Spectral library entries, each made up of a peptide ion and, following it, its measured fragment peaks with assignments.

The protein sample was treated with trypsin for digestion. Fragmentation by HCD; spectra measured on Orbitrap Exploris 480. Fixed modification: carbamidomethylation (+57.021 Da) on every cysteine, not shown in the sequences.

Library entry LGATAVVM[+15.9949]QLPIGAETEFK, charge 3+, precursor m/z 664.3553
(101.071 13) immonium Q
(136.076 6)
(171.113 11) b2
(183.149 16) LP-CO internal
(185.165 6)
(211.144 8) LP internal
(242.149 6) b3
(267.116 5)
(276.100 10) M[+15.9949]Q internal
(294.181 6) y2
(295.111 12)
(325.186 5) b4-H2O
(371.192 11) IGAE internal
(375.169 11) VM[+15.9949]Q internal
(380.207 8)
(394.177 5)
(403.165 6)
(410.138 11)
(414.234 5) b5
(464.183 5)
(488.255 7) VM[+15.9949]QL internal
(489.237 6)
(496.257 14) y9^2
(513.302 13) b6
(524.269 6) y4
(534.245 6)
(538.231 8)
(566.226 24)
(589.298 8)
(612.371 10) b7
(637.296 6)
(759.405 9) b8
(776.434 5)
(781.371 31) y7
(869.457 6) b9-H2O
(887.463 24) b9
(894.453 10) y8
(988.578 5)
(991.508 100) y9
(1000.551 6) b10
Estimated probability: 99%